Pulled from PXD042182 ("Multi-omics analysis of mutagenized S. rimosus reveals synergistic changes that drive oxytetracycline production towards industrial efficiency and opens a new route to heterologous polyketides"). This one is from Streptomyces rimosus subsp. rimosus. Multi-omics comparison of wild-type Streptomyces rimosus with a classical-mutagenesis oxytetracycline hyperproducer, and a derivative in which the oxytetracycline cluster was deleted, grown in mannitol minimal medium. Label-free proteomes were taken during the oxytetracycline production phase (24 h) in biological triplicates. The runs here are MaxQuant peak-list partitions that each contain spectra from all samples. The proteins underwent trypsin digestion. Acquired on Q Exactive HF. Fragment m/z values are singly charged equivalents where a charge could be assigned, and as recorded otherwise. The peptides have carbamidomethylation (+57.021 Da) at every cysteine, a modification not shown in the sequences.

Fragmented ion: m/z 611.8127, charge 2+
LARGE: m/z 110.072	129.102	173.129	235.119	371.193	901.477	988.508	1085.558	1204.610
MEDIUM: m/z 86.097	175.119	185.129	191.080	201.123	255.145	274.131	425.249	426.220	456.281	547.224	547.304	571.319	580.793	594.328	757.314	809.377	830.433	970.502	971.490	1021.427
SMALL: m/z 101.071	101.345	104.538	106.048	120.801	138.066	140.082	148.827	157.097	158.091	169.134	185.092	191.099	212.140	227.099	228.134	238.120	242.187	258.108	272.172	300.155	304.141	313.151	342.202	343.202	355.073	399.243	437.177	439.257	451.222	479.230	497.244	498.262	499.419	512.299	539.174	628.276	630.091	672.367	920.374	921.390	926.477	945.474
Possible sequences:
1) HPSAGTTPTTPR [0.99]
PTMs: none; Formula: C51H83N17O18; Mass error: +0.5 ppm; Explained intensity: 52%; Taxon: Streptomyces rimosus; Observed mass: 1221.611 Da; Residues the ladder does not order: G5-T6, P8-T10
Peak identities:
* 175.119 = y1
* 272.172 = y2
* 571.319 = y5
* 672.367 = y6
* 830.433 = y8
* 901.477 = y9
* 988.508 = y10
* 1085.558 = y11
* 235.119 = b2
* 158.091 = y1-NH3
* 255.145 = y2-NH3
* 970.502 = y10-H2O
* 971.490 = y10-NH3
* 304.141 = b3-H2O
* 157.097 = int. PS-CO
* 185.092 = int. PS
* 300.155 = int. TTP
* 313.151 = int. PSAG
* 110.072 = H immonium